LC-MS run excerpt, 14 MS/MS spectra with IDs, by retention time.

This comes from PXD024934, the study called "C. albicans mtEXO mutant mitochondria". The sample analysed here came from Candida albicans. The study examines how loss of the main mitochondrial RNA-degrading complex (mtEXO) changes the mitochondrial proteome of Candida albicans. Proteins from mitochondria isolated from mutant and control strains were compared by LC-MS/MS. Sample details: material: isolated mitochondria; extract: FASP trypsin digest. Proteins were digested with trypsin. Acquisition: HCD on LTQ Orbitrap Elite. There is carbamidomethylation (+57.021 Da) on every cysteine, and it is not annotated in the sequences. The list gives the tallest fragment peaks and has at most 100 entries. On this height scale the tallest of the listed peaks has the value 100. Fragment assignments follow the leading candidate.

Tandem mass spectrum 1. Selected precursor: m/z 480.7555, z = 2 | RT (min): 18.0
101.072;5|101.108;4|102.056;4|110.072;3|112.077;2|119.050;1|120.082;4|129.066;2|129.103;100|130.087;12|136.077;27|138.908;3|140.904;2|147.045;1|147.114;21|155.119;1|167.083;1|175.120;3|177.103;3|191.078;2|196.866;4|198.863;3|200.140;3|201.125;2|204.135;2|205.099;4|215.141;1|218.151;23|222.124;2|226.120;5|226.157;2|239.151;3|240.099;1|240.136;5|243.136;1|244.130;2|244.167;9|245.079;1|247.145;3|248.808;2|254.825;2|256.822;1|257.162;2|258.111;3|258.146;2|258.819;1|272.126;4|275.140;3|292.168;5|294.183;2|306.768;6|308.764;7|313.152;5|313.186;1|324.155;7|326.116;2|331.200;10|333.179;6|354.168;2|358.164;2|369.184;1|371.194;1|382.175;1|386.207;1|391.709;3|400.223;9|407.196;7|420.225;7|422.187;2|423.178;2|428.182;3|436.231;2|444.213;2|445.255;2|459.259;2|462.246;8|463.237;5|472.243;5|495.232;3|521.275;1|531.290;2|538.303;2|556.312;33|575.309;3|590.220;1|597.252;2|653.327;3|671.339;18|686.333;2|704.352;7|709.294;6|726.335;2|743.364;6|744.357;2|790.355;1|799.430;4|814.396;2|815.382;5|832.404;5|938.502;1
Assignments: 147.114 y1; 218.151 y2; 333.179 y3; 575.309 y5; 704.352 y6; 832.404 y7; 257.162 b2; 386.207 b3; 743.364 b6; 814.396 b7; 129.103 y1-H2O; 130.087 y1-NH3; 200.140 y2-H2O; 201.125 y2-NH3; 444.213 y4-H2O; 686.333 y6-H2O; 815.382 y7-NH3; 239.151 b2-H2O; 240.136 b2-NH3; 369.184 b3-NH3; 726.335 b6-NH3; 101.108 a1; 472.243 parent-NH3++; 358.164 int(LED); 371.194 int(QEL); 101.072 imm. Q; 102.056 imm. E
ID: KQELEDAK
Conf.: 99%
Competing matches: none close
Calculated mass: 959.4924 Da; Precursor mass error: +4.2 ppm; Matched intensity: 45%; Backbone bonds with an ion: 6 of 7; Organism: Candida albicans; Measured neutral mass: 959.496 Da

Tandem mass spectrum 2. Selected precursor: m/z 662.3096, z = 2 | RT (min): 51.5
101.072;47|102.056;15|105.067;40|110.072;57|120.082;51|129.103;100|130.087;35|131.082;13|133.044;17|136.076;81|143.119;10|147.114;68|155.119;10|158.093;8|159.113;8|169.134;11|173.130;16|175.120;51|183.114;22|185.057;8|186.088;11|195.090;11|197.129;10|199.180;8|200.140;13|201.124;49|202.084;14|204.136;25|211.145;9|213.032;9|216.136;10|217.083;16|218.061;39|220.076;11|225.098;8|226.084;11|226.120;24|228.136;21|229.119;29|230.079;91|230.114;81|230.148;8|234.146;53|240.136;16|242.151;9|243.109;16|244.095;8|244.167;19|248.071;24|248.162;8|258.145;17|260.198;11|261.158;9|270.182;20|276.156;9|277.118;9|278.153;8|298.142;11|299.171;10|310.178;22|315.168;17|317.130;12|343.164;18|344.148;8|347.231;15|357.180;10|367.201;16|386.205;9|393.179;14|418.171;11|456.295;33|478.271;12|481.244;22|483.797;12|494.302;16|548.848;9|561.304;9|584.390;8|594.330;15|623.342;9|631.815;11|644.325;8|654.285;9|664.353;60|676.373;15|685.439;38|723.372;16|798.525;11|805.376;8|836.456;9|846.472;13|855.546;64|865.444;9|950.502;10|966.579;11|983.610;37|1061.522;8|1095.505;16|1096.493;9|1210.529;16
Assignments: 147.114 y1; 234.146 y2; 347.231 y3; 494.302 y4; 623.342 y5; 865.444 y7; 1095.505 y9; 1210.529 y10; 229.119 b2; 344.148 b3; 129.103 y1-H2O; 130.087 y1-NH3; 216.136 y2-H2O; 367.201 y6-H2O++; 201.124 a2; 101.072 imm. Q; 102.056 imm. E; 120.082 imm. F
ID: LDDDNQEFISK
Conf.: 99%
Competing matches: none close
Calculated mass: 1322.5990 Da; Precursor mass error: +4.2 ppm; Matched intensity: 27%; Backbone bonds with an ion: 9 of 10; Organism: Candida albicans; Measured neutral mass: 1322.605 Da

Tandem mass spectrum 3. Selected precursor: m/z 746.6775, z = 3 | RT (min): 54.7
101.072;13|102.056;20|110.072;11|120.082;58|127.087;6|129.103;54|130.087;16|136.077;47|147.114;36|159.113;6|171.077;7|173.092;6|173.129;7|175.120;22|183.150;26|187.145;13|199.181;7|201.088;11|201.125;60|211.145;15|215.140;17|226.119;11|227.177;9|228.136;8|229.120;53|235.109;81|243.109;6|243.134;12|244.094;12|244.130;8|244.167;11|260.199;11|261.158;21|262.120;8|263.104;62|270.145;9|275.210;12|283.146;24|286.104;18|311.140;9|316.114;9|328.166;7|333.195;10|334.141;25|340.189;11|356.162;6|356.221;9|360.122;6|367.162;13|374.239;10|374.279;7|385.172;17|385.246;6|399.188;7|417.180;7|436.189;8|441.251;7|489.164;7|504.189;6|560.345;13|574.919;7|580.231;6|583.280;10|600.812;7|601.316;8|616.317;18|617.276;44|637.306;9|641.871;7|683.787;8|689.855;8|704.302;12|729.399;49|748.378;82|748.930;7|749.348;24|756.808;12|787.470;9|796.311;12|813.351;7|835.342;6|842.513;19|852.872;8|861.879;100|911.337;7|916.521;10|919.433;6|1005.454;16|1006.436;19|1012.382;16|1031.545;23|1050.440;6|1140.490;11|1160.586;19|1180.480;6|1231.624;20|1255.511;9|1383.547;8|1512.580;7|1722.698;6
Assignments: 175.120 y1; 580.231 y5; 796.311 y7; 911.337 y8; 1012.382 y9; 1140.490 y10; 1255.511 y11; 756.808 y13++; 813.351 y14++; 861.879 y15++; 1005.454 y18++; 229.120 b2; 852.872 y15-H2O++; 385.172 b4-H2O; 201.125 a2; 340.189 int(PIE); 101.072 imm. Q; 102.056 imm. E
ID: VESSIPIEQDKTDSECGMGR
Conf.: 99%
Competing matches: none close
Calculated mass: 2236.9940 Da; Precursor mass error: +7.4 ppm; Matched intensity: 24%; Backbone bonds with an ion: 11 of 19; Organism: Candida albicans; Measured neutral mass: 2237.011 Da

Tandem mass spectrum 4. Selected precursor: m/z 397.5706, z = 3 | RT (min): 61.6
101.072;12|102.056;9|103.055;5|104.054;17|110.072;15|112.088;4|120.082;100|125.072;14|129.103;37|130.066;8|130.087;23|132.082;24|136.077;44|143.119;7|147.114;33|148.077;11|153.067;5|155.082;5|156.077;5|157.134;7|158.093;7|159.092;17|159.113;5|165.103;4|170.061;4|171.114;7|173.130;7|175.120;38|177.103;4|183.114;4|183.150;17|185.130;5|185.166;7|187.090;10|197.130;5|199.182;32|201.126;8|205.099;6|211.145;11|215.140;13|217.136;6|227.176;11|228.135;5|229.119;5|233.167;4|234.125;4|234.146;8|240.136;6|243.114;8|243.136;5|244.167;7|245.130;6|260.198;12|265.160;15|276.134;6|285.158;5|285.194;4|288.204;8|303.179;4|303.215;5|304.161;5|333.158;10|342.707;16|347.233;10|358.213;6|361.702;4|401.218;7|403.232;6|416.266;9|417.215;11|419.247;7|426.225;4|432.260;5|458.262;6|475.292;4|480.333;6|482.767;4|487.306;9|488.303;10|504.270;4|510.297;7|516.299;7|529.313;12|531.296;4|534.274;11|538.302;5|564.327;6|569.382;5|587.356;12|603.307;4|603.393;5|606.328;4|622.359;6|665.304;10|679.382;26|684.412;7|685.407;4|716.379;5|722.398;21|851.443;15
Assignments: 175.120 y1; 303.215 y2; 564.327 y4; 722.398 y6; 361.702 y6++; 851.443 y7; 426.225 y7++; 482.767 y8++; 227.176 b2; 158.093 y1-NH3; 417.215 y7-H2O++; 199.182 a2; 102.056 imm. E; 112.088 imm. R-NH3; 120.082 imm. F
ID: ILLEGTFNKR
Conf.: 99%
Competing matches: none close
Calculated mass: 1189.6819 Da; Precursor mass error: +6.8 ppm; Matched intensity: 26%; Backbone bonds with an ion: 6 of 9; Organism: Candida albicans; Measured neutral mass: 1189.690 Da

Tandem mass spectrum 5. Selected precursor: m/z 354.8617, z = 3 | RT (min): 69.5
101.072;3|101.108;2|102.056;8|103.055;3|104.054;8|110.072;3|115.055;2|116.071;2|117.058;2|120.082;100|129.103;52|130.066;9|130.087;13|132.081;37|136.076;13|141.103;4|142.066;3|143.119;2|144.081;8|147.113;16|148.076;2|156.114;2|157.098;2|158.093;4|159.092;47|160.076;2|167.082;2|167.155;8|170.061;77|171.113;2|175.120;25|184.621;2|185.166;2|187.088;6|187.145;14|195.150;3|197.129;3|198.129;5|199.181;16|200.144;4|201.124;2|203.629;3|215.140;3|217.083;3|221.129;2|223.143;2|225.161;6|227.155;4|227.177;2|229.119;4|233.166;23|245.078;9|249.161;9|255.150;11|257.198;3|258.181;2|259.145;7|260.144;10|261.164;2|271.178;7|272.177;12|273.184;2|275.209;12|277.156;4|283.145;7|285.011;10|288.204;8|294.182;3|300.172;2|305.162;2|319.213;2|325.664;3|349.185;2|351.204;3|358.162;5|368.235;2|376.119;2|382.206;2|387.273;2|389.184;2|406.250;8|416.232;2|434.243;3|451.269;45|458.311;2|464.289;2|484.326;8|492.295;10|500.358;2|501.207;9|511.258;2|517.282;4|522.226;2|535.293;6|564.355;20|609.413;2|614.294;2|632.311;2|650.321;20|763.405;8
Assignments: 147.113 y1; 275.209 y2; 406.250 y3; 203.629 y3++; 535.293 y4; 650.321 y5; 325.664 y5++; 763.405 y6; 382.206 y6++; 300.172 b2; 129.103 y1-H2O; 130.087 y1-NH3; 257.198 y2-H2O; 258.181 y2-NH3; 517.282 y4-H2O; 259.145 y4-H2O++; 632.311 y5-H2O; 272.177 a2; 349.185 parent-NH3+++; 101.108 imm. K; 102.056 imm. E; 104.054 imm. M; 159.092 imm. W
ID: WIIDEMKK
Conf.: 99%
Competing matches: none close
Calculated mass: 1061.5580 Da; Precursor mass error: +5.0 ppm; Matched intensity: 27%; Backbone bonds with an ion: 6 of 7; Organism: Candida albicans; Measured neutral mass: 1061.563 Da

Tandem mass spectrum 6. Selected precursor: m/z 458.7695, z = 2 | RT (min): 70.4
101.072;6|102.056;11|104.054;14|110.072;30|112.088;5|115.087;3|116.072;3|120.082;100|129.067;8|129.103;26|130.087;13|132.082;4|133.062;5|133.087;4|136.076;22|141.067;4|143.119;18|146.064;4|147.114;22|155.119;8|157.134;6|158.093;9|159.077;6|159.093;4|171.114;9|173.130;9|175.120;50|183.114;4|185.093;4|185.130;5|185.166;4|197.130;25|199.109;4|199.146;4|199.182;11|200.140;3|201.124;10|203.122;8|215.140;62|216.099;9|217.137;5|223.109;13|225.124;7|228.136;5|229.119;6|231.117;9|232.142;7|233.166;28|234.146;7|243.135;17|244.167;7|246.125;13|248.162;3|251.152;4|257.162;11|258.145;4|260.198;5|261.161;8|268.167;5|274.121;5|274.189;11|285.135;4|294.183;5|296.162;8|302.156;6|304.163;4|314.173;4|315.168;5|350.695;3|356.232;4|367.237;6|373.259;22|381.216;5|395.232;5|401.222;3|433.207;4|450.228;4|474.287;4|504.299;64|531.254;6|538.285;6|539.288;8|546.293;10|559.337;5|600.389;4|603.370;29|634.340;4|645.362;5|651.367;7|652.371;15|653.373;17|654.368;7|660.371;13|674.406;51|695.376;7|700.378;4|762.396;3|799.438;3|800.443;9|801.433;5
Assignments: 175.120 y1; 274.189 y2; 373.259 y3; 504.299 y4; 603.370 y5; 674.406 y6; 243.135 b2; 314.173 b3; 158.093 y1-NH3; 257.162 y2-NH3; 356.232 y3-NH3; 225.124 b2-H2O; 296.162 b3-H2O; 395.232 b4-H2O; 102.056 a1; 215.140 a2; 302.156 int(AVM); 401.222 int(AVMV); 104.054 imm. M; 112.088 imm. R-NH3
ID: ELAVMVVR
Conf.: 99%
Competing matches: none close
Calculated mass: 915.5212 Da; Precursor mass error: +3.6 ppm; Matched intensity: 35%; Backbone bonds with an ion: 6 of 7; Organism: Candida albicans; Measured neutral mass: 915.524 Da

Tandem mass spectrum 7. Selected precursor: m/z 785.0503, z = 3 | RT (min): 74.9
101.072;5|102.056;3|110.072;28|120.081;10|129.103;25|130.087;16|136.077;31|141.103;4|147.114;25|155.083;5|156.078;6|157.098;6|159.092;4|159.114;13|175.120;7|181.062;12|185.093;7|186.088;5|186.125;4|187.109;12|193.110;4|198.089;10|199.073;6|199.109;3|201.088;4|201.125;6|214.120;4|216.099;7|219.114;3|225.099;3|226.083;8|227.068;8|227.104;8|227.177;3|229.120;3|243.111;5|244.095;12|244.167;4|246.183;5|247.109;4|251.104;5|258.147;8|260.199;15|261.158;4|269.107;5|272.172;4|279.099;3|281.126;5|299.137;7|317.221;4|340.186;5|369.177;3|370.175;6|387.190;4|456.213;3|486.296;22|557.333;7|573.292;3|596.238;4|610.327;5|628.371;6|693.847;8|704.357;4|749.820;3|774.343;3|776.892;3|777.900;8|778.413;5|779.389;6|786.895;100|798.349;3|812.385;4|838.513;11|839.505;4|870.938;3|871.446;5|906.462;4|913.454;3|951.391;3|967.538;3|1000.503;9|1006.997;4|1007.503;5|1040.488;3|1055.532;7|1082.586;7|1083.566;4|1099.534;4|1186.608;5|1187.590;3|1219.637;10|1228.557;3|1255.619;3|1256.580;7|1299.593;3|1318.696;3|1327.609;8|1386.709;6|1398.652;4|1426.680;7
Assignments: 147.114 y1; 260.199 y2; 486.296 y4; 557.333 y5; 628.371 y6; 838.513 y8; 967.538 y9; 1082.586 y10; 1219.637 y11; 610.327 y11++; 1318.696 y12; 776.892 y14++; 870.938 y16++; 906.462 y17++; 1006.997 y19++; 1055.532 y20++; 244.095 b2; 129.103 y1-H2O; 130.087 y1-NH3; 226.083 b2-H2O; 227.068 b2-NH3; 596.238 b6-NH3; 749.820 b14-NH3++; 798.349 b15-NH3++; 101.072 a1; 216.099 a2; 779.389 parent-NH3+++; 281.126 int(PSN-H2O); 299.137 int(PSN); 340.186 int(EPI); 369.177 int(AAPE); 370.175 int(PSNA); 102.056 imm. E; 110.072 imm. H; 136.077 imm. Y; 871.446 y16++ isotope; 1007.503 y19++ isotope
ID: QDPSNASTYAVHDEPIAAPELK
Conf.: 99%
Competing matches: none close
Calculated mass: 2352.1234 Da; Precursor mass error: +2.4 ppm; Matched intensity: 44%; Backbone bonds with an ion: 15 of 21; Organism: Candida albicans; Measured neutral mass: 2352.129 Da

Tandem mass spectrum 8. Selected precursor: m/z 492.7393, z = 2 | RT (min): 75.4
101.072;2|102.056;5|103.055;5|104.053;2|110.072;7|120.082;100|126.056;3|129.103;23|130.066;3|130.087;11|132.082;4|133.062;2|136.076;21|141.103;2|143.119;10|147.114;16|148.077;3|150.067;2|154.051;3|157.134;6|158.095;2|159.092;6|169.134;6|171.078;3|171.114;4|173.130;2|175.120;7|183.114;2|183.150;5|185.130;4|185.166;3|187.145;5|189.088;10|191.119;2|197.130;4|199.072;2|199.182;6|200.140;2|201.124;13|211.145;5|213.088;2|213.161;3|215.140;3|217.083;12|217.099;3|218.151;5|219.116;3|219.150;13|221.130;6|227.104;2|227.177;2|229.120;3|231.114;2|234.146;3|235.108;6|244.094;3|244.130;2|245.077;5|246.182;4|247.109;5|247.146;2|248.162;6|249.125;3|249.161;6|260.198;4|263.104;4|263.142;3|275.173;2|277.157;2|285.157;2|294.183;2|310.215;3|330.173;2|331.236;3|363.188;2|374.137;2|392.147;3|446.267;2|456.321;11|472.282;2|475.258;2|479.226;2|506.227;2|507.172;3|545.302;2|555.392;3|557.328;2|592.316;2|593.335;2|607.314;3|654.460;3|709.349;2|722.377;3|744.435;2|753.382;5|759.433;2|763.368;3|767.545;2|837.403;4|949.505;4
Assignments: 147.114 y1; 218.151 y2; 331.236 y3; 446.267 y4; 593.335 y5; 722.377 y6; 837.403 y7; 263.104 b2; 392.147 b3; 129.103 y1-H2O; 130.087 y1-NH3; 200.140 y2-H2O; 201.124 y2-NH3; 374.137 b3-H2O; 235.108 a2; 507.172 int(DEFD); 102.056 imm. E; 120.082 imm. F
ID: FDEFDIAK
Conf.: 99%
Competing matches: none close
Calculated mass: 983.4600 Da; Precursor mass error: +4.1 ppm; Matched intensity: 39%; Backbone bonds with an ion: 7 of 7; Organism: Candida albicans; Measured neutral mass: 983.464 Da

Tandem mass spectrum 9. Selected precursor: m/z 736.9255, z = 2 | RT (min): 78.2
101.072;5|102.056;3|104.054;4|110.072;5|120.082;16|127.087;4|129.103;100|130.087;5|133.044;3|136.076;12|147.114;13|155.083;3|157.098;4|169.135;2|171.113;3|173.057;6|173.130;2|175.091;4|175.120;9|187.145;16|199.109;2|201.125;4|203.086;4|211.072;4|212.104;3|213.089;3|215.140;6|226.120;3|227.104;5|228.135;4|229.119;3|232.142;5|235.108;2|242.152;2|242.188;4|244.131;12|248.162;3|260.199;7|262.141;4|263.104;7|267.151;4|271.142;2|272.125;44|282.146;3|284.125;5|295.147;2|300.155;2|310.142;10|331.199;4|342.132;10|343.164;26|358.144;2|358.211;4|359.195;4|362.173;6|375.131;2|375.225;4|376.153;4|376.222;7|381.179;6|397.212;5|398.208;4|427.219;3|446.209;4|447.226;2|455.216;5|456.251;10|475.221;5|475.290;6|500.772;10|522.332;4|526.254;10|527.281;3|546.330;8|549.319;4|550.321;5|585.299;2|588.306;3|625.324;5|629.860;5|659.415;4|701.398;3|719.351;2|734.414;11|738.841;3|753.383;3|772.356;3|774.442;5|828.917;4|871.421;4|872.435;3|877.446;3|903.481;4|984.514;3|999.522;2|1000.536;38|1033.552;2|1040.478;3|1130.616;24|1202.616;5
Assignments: 147.114 y1; 260.199 y2; 522.332 y4; 734.414 y6; 1130.616 y10; 629.860 y11++; 215.140 b2; 129.103 y1-H2O; 130.087 y1-NH3; 242.188 y2-H2O; 359.195 y6-NH3++; 187.145 a2; 102.056 imm. E; 136.076 imm. Y
ID: TLKPGEIPDYVIK
Conf.: 99%
Competing matches: none close
Calculated mass: 1471.8286 Da; Precursor mass error: +5.3 ppm; Matched intensity: 31%; Backbone bonds with an ion: 6 of 12; Organism: Candida albicans; Measured neutral mass: 1471.836 Da

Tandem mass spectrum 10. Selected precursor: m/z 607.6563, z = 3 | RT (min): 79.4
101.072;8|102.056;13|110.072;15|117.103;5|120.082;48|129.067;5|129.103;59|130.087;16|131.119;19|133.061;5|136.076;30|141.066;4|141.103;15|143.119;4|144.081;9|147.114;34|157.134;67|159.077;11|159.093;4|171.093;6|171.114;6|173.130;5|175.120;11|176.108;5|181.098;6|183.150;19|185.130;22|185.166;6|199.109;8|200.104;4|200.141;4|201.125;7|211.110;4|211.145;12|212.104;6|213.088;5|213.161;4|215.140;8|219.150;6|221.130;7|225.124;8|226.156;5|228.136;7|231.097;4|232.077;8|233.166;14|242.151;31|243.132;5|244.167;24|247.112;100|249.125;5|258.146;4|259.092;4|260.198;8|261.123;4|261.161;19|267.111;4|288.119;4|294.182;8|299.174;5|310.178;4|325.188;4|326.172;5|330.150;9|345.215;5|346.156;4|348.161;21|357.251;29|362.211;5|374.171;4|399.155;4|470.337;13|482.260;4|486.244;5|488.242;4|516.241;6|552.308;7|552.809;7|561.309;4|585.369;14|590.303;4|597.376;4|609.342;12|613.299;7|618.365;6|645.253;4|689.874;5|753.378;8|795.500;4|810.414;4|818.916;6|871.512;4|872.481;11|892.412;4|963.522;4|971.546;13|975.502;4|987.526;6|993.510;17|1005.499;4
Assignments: 147.114 y1; 244.167 y2; 345.215 y3; 993.510 y8; 561.309 y9++; 689.874 y12++; 818.916 y14++; 185.130 b2; 129.103 y1-H2O; 130.087 y1-NH3; 226.156 y2-H2O; 228.136 y4-H2O++; 975.502 y8-H2O; 810.414 y14-NH3++; 157.134 a2; 258.146 int(TGV); 288.119 int(ETG); 374.171 int(PFE); 101.072 imm. Q; 102.056 imm. E; 120.082 imm. F
ID: AIEETGVKPFEFQTPK
Conf.: 90%
Competing matches: none close
Calculated mass: 1819.9356 Da; Precursor mass error: +6.3 ppm; Matched intensity: 33%; Backbone bonds with an ion: 7 of 15; Organism: Candida albicans; Measured neutral mass: 1819.947 Da
Likely also present: LQVTADDIPLK, charge 2, m/z 606.85; its peaks: 242.151 b2; 260.198 y2; 357.251 y3; 470.337 y4; 872.481 y8; 971.546 y9

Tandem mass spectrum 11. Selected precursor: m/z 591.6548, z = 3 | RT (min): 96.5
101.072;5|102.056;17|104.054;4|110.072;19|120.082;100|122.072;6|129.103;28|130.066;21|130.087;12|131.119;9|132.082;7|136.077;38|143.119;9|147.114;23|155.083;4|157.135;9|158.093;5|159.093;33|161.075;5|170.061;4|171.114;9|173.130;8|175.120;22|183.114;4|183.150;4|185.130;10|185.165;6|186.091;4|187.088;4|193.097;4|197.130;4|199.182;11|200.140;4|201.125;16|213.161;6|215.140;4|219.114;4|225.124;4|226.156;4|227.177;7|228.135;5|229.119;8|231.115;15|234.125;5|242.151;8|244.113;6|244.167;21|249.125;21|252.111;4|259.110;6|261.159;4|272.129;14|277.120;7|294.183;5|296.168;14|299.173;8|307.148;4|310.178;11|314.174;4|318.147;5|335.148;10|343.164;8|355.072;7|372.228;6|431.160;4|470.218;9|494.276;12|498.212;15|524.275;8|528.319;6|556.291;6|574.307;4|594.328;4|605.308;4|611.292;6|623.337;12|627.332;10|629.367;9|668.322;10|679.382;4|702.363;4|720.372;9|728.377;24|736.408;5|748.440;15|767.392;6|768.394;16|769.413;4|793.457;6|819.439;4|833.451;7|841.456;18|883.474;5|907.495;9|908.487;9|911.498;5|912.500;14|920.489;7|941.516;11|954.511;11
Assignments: 175.120 y1; 494.276 y4; 296.168 y5++; 720.372 y6; 819.439 y7; 171.114 b2; 736.408 b7; 883.474 b8; 954.511 b9; 158.093 y1-NH3; 574.307 y5-NH3; 702.363 y6-H2O; 605.308 b6-H2O; 143.119 a2; 318.147 int(PGY); 102.056 imm. E; 110.072 imm. H; 120.082 imm. F; 136.077 imm. Y
ID: IGVDHTIFAVEPGYVR
Conf.: 99%
Competing matches: none close
Calculated mass: 1771.9257 Da; Precursor mass error: +9.5 ppm; Matched intensity: 29%; Backbone bonds with an ion: 8 of 15; Organism: Candida albicans; Measured neutral mass: 1771.943 Da

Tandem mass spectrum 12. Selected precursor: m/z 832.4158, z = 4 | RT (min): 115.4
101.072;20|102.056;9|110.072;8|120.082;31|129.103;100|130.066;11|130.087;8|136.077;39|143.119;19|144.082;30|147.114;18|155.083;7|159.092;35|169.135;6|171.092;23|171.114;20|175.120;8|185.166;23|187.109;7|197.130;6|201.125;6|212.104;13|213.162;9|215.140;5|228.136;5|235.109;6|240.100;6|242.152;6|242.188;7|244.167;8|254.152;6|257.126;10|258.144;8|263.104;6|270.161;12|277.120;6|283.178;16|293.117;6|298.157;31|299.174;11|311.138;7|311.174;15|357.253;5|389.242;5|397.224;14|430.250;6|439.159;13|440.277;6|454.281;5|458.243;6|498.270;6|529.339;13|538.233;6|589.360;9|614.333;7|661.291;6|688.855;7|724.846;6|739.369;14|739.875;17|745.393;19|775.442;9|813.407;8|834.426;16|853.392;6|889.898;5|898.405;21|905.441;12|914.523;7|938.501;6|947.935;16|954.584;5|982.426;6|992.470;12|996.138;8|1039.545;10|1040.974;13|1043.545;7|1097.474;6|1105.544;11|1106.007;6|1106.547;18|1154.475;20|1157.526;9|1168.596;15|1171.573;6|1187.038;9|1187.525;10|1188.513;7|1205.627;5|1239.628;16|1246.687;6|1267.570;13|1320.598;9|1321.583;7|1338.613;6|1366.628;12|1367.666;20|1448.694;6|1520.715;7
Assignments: 147.114 y1; 440.277 y3; 1157.526 y9; 1320.598 y10; 1448.694 y11; 724.846 y11++; 898.405 y14++; 947.935 y15++; 1040.974 y16++; 1187.038 y18++; 1338.613 y21++; 996.138 y25+++; 213.162 b2; 954.584 b10; 1246.687 b12; 129.103 y1-H2O; 130.087 y1-NH3; 889.898 y14-NH3++; 185.166 a2; 212.104 int(PGG); 283.178 int(KPG); 311.174 int(PGGV); 458.243 int(PGGVF); 102.056 imm. E; 110.072 imm. H; 120.082 imm. F; 136.077 imm. Y; 159.092 imm. W
ID: VLKPGGVFGVYEWVMTDKYDETNEEHRK
Conf.: 90%
Competing matches: none close
Calculated mass: 3325.6078 Da; Precursor mass error: +7.9 ppm; Matched intensity: 38%; Backbone bonds with an ion: 12 of 27; Organism: Candida albicans; Measured neutral mass: 3325.634 Da

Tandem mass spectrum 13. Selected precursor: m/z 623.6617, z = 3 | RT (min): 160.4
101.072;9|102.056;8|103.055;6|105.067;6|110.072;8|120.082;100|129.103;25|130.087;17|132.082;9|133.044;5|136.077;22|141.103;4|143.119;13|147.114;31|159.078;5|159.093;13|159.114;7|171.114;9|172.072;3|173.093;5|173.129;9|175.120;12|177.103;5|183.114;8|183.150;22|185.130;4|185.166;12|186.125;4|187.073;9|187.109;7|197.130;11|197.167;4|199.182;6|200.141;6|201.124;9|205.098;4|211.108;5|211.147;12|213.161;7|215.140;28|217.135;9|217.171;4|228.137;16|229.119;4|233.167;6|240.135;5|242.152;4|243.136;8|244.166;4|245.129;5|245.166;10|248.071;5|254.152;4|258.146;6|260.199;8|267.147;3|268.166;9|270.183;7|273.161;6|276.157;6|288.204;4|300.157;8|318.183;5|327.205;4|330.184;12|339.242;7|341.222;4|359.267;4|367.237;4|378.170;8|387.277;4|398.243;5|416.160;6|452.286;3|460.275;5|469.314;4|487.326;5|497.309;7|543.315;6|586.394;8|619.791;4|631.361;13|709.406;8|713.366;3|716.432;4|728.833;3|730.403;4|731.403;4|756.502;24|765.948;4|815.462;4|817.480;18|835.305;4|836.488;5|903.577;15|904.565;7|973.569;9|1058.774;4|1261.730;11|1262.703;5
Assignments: 147.114 y1; 260.199 y2; 359.267 y3; 487.326 y4; 244.166 y4++; 586.394 y5; 756.502 y7; 903.577 y8; 452.286 y8++; 248.071 b2; 129.103 y1-H2O; 130.087 y1-NH3; 469.314 y4-H2O; 835.305 b8-H2O; 270.183 int(GIV); 318.183 int(LFG); 327.205 int(VQV); 341.222 int(IVQ); 398.243 int(GIVQ); 101.072 imm. Q; 102.056 imm. E; 120.082 imm. F; 133.044 imm. C(cam)
ID: SCTEGFGNLFGIVQVIK
Conf.: 99%
Competing matches: none close
Calculated mass: 1867.9502 Da; Precursor mass error: +7.0 ppm; Matched intensity: 34%; Backbone bonds with an ion: 8 of 16; Organism: Candida albicans; Measured neutral mass: 1867.963 Da

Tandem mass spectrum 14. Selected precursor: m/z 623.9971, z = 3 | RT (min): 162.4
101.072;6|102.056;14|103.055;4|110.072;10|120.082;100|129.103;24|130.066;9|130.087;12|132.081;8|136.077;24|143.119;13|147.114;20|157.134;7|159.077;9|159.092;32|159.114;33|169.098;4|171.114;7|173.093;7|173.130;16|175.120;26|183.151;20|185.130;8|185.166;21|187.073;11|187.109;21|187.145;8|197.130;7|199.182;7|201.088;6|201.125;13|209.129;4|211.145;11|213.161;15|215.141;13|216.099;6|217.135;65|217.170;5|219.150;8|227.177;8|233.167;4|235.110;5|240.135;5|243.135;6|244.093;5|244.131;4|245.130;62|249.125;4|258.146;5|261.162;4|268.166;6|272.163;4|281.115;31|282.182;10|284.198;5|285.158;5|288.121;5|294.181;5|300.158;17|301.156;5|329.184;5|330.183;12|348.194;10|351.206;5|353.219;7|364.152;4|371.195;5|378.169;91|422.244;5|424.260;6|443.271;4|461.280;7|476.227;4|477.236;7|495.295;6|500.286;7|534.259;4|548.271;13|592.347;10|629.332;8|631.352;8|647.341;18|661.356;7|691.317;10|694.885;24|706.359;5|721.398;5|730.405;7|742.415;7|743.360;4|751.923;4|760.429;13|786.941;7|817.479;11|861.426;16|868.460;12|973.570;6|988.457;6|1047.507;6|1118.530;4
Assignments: 175.120 y1; 476.227 y3; 691.317 y5; 861.426 y7; 1047.507 y8; 187.109 b2; 258.146 b3; 169.098 b2-H2O; 240.135 b3-H2O; 592.347 b7-H2O; 159.114 a2; 101.072 imm. Q; 159.092 imm. W
ID: SVAPLAAAAAWGLSQWDR
Conf.: 90%
Competing matches: none close
Calculated mass: 1868.9533 Da; Precursor mass error: +8.6 ppm; Matched intensity: 14%; Backbone bonds with an ion: 7 of 17; Organism: Candida albicans; Measured neutral mass: 1868.969 Da